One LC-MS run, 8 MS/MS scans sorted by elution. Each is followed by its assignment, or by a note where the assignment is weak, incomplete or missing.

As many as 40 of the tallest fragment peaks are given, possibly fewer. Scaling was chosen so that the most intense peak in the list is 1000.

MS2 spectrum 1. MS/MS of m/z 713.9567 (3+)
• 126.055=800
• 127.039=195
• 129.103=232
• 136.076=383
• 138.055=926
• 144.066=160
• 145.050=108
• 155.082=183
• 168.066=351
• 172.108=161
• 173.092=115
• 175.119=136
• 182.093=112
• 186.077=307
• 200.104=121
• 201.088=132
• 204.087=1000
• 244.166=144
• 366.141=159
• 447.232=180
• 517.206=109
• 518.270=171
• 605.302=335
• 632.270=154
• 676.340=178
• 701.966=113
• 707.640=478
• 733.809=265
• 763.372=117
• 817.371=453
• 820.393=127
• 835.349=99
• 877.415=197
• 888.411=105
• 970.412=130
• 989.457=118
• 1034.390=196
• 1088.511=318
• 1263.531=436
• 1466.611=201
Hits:
1. NC[Carbamidomethyl]TAPGC[Carbamidomethyl]C[Carbamidomethyl]VPK, glycosylated (about 876 Da of glycan, composition uncertain): 90%
Measured neutral mass: 2138.848 Da
Fragment annotation:
• 126.055=800 unassigned
• 127.039=195 unassigned
• 129.103=232 y_1-H2O
• 136.076=383 unassigned
• 138.055=926 oxonium HexNAc fragment
• 144.066=160 oxonium HexNAc fragment
• 145.050=108 unassigned
• 155.082=183 int. PG
• 168.066=351 oxonium HexNAc-2H2O
• 172.108=161 unassigned
• 173.092=115 int. TA
• 175.119=136 unassigned
• 182.093=112 unassigned
• 186.077=307 oxonium HexNAc-H2O
• 200.104=121 unassigned
• 201.088=132 unassigned
• 204.087=1000 oxonium HexNAc
• 244.166=144 y_2
• 366.141=159 oxonium HexHexNAc
• 447.232=180 unassigned
• 517.206=109 unassigned
• 518.270=171 unassigned
• 605.302=335 unassigned
• 632.270=154 Y0(2+)
• 676.340=178 unassigned
• 701.966=113 unassigned
• 707.640=478 unassigned
• 733.809=265 Y1(2+)
• 763.372=117 unassigned
• 817.371=453 y_7
• 820.393=127 unassigned
• 835.349=99 Y2(2+)
• 877.415=197 unassigned
• 888.411=105 y_8
• 970.412=130 unassigned
• 989.457=118 y_9
• 1034.390=196 unassigned
• 1088.511=318 unassigned
• 1263.531=436 Y0
• 1466.611=201 Y1

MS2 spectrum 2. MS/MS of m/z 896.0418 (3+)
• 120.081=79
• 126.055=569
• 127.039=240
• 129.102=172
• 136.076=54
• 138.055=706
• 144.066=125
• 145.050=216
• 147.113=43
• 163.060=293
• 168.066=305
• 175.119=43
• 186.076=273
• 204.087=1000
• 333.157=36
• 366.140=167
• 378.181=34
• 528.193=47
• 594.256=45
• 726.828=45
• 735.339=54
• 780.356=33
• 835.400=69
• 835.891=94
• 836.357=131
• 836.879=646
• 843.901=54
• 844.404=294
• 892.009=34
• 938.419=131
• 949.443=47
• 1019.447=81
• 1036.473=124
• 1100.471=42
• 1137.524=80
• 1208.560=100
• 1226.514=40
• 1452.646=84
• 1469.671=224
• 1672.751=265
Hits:
1. FNATSINQSEAC[Carbamidomethyl]K with an N-glycan of about 1216 Da, composition not settled: 90%
Measured neutral mass: 2685.104 Da
Fragment annotation:
• 120.081=79 F immonium
• 126.055=569 unassigned
• 127.039=240 unassigned
• 129.102=172 y_1-H2O
• 136.076=54 unassigned
• 138.055=706 oxonium HexNAc fragment
• 144.066=125 oxonium HexNAc fragment
• 145.050=216 unassigned
• 147.113=43 y_1
• 163.060=293 unassigned
• 168.066=305 oxonium HexNAc-2H2O
• 175.119=43 unassigned
• 186.076=273 oxonium HexNAc-H2O
• 204.087=1000 oxonium HexNAc
• 333.157=36 b_3
• 366.140=167 oxonium HexHexNAc
• 378.181=34 y_3
• 528.193=47 oxonium Hex2HexNAc
• 594.256=45 y_5
• 726.828=45 unassigned
• 735.339=54 Y0(2+)
• 780.356=33 unassigned
• 835.400=69 unassigned
• 835.891=94 unassigned
• 836.357=131 y_7
• 836.879=646 Y1(2+)
• 843.901=54 unassigned
• 844.404=294 unassigned
• 892.009=34 unassigned
• 938.419=131 Y2(2+)
• 949.443=47 y_8
• 1019.447=81 y_9-NH3
• 1036.473=124 y_9
• 1100.471=42 Y4(2+)
• 1137.524=80 y_10
• 1208.560=100 y_11
• 1226.514=40 unassigned
• 1452.646=84 unassigned
• 1469.671=224 Y0
• 1672.751=265 Y1

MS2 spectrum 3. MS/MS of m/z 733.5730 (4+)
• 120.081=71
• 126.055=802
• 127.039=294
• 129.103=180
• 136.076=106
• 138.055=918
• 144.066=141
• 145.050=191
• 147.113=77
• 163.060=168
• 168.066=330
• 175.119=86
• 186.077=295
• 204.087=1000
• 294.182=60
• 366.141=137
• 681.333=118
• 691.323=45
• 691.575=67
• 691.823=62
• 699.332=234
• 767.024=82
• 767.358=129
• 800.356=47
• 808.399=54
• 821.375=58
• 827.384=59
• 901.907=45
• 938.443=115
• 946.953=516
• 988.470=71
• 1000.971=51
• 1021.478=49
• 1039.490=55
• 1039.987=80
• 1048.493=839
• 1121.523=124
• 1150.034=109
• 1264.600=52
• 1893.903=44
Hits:
1. N[Glycan:HexNAc2Hex3Fuc1]YTHIDKQEAFHDFK: 90%
Molecular formula: C126H187N25O55
Measured neutral mass: 2930.263 Da
Fragment annotation:
• 120.081=71 F immonium
• 126.055=802 unassigned
• 127.039=294 unassigned
• 129.103=180 y_1-H2O
• 136.076=106 Y immonium
• 138.055=918 oxonium HexNAc fragment
• 144.066=141 oxonium HexNAc fragment
• 145.050=191 unassigned
• 147.113=77 y_1
• 163.060=168 unassigned
• 168.066=330 oxonium HexNAc-2H2O
• 175.119=86 unassigned
• 186.077=295 oxonium HexNAc-H2O
• 204.087=1000 oxonium HexNAc
• 294.182=60 y_2
• 366.141=137 oxonium HexHexNAc
• 681.333=118 unassigned
• 691.323=45 unassigned
• 691.575=67 unassigned
• 691.823=62 unassigned
• 699.332=234 Y1(3+)
• 767.024=82 Y2(3+)
• 767.358=129 Y2(3+) isotope
• 800.356=47 unassigned
• 808.399=54 y_13(2+)
• 821.375=58 unassigned
• 827.384=59 unassigned
• 901.907=45 unassigned
• 938.443=115 unassigned
• 946.953=516 Y0(2+)
• 988.470=71 unassigned
• 1000.971=51 unassigned
• 1021.478=49 y_8
• 1039.490=55 unassigned
• 1039.987=80 unassigned
• 1048.493=839 Y1(2+)
• 1121.523=124 Y1+Fuc(2+)
• 1150.034=109 Y2(2+)
• 1264.600=52 y_10
• 1893.903=44 unassigned

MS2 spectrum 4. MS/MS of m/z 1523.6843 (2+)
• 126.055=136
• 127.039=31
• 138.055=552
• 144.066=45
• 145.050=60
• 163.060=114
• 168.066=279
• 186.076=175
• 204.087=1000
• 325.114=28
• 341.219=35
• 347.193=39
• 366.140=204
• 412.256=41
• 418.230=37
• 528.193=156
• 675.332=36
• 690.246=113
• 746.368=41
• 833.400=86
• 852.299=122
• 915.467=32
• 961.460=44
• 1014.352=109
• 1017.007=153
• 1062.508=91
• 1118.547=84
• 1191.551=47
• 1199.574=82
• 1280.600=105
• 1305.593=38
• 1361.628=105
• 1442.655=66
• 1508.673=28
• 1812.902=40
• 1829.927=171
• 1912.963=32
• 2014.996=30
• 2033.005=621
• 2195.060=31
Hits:
1. VLQALN[Glycan:HexNAc2Hex5]ETQSAQEAAEK: 90%
Molecular formula: C122H204N24O65
Measured neutral mass: 3045.354 Da
Fragment annotation:
• 126.055=136 unassigned
• 127.039=31 unassigned
• 138.055=552 oxonium HexNAc fragment
• 144.066=45 oxonium HexNAc fragment
• 145.050=60 unassigned
• 163.060=114 unassigned
• 168.066=279 oxonium HexNAc-2H2O
• 186.076=175 oxonium HexNAc-H2O
• 204.087=1000 oxonium HexNAc
• 325.114=28 unassigned
• 341.219=35 b_3
• 347.193=39 y_3
• 366.140=204 oxonium HexHexNAc
• 412.256=41 b_4
• 418.230=37 y_4
• 528.193=156 oxonium Hex2HexNAc
• 675.332=36 y_6
• 690.246=113 unassigned
• 746.368=41 y_7
• 833.400=86 y_8
• 852.299=122 unassigned
• 915.467=32 Y0(2+)
• 961.460=44 y_9
• 1014.352=109 unassigned
• 1017.007=153 Y1(2+)
• 1062.508=91 y_10
• 1118.547=84 Y2(2+)
• 1191.551=47 y_11
• 1199.574=82 Y3(2+)
• 1280.600=105 Y4(2+)
• 1305.593=38 y_12
• 1361.628=105 Y5(2+)
• 1442.655=66 unassigned
• 1508.673=28 unassigned
• 1812.902=40 unassigned
• 1829.927=171 Y0
• 1912.963=32 unassigned
• 2014.996=30 unassigned
• 2033.005=621 Y1
• 2195.060=31 unassigned

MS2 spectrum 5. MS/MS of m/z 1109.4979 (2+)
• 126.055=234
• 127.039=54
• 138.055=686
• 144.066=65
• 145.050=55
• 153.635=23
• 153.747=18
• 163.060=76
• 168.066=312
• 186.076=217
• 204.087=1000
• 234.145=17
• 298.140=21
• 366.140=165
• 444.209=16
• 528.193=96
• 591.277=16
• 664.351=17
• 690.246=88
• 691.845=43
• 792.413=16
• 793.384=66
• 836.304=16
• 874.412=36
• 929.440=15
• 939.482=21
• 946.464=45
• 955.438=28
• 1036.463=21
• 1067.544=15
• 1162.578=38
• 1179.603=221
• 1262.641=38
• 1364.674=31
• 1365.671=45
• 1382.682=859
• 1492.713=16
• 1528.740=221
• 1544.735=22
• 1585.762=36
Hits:
1. DSIQFQN[Glycan:HexNAc2Hex3Fuc1]LSK: 90%
Molecular formula: C91H148N16O47
Measured neutral mass: 2216.981 Da
Fragment annotation:
• 126.055=234 unassigned
• 127.039=54 unassigned
• 138.055=686 oxonium HexNAc fragment
• 144.066=65 oxonium HexNAc fragment
• 145.050=55 unassigned
• 153.635=23 unassigned
• 153.747=18 unassigned
• 163.060=76 unassigned
• 168.066=312 oxonium HexNAc-2H2O
• 186.076=217 oxonium HexNAc-H2O
• 204.087=1000 oxonium HexNAc
• 234.145=17 y_2
• 298.140=21 b_3-H2O
• 366.140=165 oxonium HexHexNAc
• 444.209=16 b_4
• 528.193=96 oxonium Hex2HexNAc
• 591.277=16 b_5
• 664.351=17 unassigned
• 690.246=88 unassigned
• 691.845=43 Y1(2+)
• 792.413=16 unassigned
• 793.384=66 Y2(2+)
• 836.304=16 unassigned
• 874.412=36 Y3(2+)
• 929.440=15 b_8-NH3
• 939.482=21 unassigned
• 946.464=45 b_8
• 955.438=28 Y4(2+)
• 1036.463=21 Y5(2+)
• 1067.544=15 unassigned
• 1162.578=38 unassigned
• 1179.603=221 Y0
• 1262.641=38 unassigned
• 1364.674=31 unassigned
• 1365.671=45 unassigned
• 1382.682=859 Y1
• 1492.713=16 unassigned
• 1528.740=221 Y1+Fuc
• 1544.735=22 unassigned
• 1585.762=36 Y2

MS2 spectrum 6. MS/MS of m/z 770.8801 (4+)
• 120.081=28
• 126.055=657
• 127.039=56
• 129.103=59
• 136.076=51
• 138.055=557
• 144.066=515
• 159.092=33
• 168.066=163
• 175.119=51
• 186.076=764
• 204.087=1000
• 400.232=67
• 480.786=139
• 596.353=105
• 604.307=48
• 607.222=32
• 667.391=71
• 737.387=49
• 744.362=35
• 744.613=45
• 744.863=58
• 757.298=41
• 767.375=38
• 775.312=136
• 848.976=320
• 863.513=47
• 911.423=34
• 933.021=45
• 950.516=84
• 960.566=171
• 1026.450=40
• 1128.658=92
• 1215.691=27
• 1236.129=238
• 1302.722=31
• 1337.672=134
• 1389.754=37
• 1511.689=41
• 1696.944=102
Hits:
1. ESSSTDPAPPLSSSPAPPVAPVPQR, carrying O-linked sugar of composition HexNAc3 (+609.238 Da) at an undetermined site: 90%
Measured neutral mass: 3079.491 Da
Fragment annotation:
• 120.081=28 unassigned
• 126.055=657 unassigned
• 127.039=56 unassigned
• 129.103=59 unassigned
• 136.076=51 unassigned
• 138.055=557 oxonium HexNAc fragment
• 144.066=515 oxonium HexNAc fragment
• 159.092=33 unassigned
• 168.066=163 oxonium HexNAc-2H2O
• 175.119=51 y_1
• 186.076=764 oxonium HexNAc-H2O
• 204.087=1000 oxonium HexNAc
• 400.232=67 y_3
• 480.786=139 y_9(2+)
• 596.353=105 y_5
• 604.307=48 unassigned
• 607.222=32 b_6
• 667.391=71 y_6
• 737.387=49 unassigned
• 744.362=35 unassigned
• 744.613=45 unassigned
• 744.863=58 unassigned
• 757.298=41 b_8-H2O
• 767.375=38 unassigned
• 775.312=136 b_8
• 848.976=320 y_17(2+)
• 863.513=47 y_8
• 911.423=34 unassigned
• 933.021=45 y_19(2+)
• 950.516=84 unassigned
• 960.566=171 y_9
• 1026.450=40 unassigned
• 1128.658=92 y_11
• 1215.691=27 y_12
• 1236.129=238 Y0(2+)
• 1302.722=31 y_13
• 1337.672=134 Y1(2+)
• 1389.754=37 y_14
• 1511.689=41 b_16
• 1696.944=102 y_17

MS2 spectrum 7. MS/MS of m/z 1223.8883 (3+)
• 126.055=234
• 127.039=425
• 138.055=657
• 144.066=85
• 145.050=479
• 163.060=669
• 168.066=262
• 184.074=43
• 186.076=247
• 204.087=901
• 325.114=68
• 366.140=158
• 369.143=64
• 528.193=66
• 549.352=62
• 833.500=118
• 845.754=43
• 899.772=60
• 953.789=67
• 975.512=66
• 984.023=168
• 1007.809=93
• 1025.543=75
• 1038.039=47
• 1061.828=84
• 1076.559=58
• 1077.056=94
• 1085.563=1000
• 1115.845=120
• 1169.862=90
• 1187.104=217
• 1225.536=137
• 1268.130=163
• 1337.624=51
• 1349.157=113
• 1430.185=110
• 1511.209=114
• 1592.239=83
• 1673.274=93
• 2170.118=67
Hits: none found
Measured neutral mass: 3668.643 Da

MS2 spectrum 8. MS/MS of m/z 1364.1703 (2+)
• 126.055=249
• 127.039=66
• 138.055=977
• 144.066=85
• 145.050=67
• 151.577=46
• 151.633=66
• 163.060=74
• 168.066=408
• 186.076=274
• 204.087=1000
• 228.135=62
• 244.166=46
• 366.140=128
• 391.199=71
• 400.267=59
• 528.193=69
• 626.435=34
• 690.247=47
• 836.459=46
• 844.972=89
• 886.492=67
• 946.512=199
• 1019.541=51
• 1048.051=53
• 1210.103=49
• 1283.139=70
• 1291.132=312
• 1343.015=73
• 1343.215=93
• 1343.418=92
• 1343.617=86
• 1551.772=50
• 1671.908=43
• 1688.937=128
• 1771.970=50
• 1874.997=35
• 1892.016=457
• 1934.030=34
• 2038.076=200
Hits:
1. LNYISNQTELLRPK, glycosylated (about 1038 Da of glycan, composition uncertain): 90%
Measured neutral mass: 2726.326 Da
Fragment annotation:
• 126.055=249 unassigned
• 127.039=66 unassigned
• 138.055=977 oxonium HexNAc fragment
• 144.066=85 oxonium HexNAc fragment
• 145.050=67 unassigned
• 151.577=46 unassigned
• 151.633=66 unassigned
• 163.060=74 unassigned
• 168.066=408 oxonium HexNAc-2H2O
• 186.076=274 oxonium HexNAc-H2O
• 204.087=1000 oxonium HexNAc
• 228.135=62 b_2
• 244.166=46 y_2
• 366.140=128 oxonium HexHexNAc
• 391.199=71 b_3
• 400.267=59 y_3
• 528.193=69 oxonium Hex2HexNAc
• 626.435=34 y_5
• 690.247=47 unassigned
• 836.459=46 unassigned
• 844.972=89 Y0(2+)
• 886.492=67 unassigned
• 946.512=199 Y1(2+)
• 1019.541=51 Y1+Fuc(2+)
• 1048.051=53 Y2(2+)
• 1210.103=49 Y4(2+)
• 1283.139=70 unassigned
• 1291.132=312 Y5(2+)
• 1343.015=73 unassigned
• 1343.215=93 unassigned
• 1343.418=92 unassigned
• 1343.617=86 unassigned
• 1551.772=50 unassigned
• 1671.908=43 unassigned
• 1688.937=128 Y0
• 1771.970=50 unassigned
• 1874.997=35 unassigned
• 1892.016=457 Y1
• 1934.030=34 unassigned
• 2038.076=200 Y1+Fuc

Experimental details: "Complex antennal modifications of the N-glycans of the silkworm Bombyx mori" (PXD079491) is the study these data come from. Sample source (organism): Bombyx mori. Sample conditions: extract: HILIC glycopeptide enrichment, trypsin in-solution digest. Proteolytic enzyme: trypsin. Peptides were fragmented with HCD and the spectra were recorded on Q Exactive HF.